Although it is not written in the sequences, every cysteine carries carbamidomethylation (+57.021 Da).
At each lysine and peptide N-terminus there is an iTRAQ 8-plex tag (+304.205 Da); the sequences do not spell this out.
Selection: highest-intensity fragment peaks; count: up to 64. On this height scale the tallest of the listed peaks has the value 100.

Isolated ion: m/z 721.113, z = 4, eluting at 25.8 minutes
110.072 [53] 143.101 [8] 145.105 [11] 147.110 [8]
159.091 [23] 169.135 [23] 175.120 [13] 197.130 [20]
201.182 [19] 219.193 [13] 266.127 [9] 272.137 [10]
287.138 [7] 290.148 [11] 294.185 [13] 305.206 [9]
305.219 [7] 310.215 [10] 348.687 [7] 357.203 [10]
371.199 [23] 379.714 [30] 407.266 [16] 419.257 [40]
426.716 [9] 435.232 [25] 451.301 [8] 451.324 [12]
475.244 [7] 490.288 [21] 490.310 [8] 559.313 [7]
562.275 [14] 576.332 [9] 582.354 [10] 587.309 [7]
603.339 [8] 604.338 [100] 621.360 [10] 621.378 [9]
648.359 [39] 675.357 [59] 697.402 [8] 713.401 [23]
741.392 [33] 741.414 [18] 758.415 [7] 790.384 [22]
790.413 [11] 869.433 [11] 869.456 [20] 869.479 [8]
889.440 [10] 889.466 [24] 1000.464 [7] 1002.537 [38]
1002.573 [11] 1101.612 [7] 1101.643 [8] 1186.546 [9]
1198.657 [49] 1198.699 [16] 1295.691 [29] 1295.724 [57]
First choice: HAN[Deamidated]GEN[Deamidated]AWVGIDGNTGAITDMK [unlikely]
Observed mass: 2880.423 Da
Interpreted peaks:
H immonium 110.07
W immonium 159.09
y1+ 451.32
y2+ 582.35
y13-NH3++ 790.41
b7+ 1000.46
b8+ 1186.55

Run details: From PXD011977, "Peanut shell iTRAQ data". The sample originates from Arachis hypogaea. The sample: run type: fraction series; material: shell; extract: high-pH reversed-phase peptide fraction; itraq channels: mixed treatment conditions. The digestion used trypsin. Instrument of acquisition: TripleTOF 5600.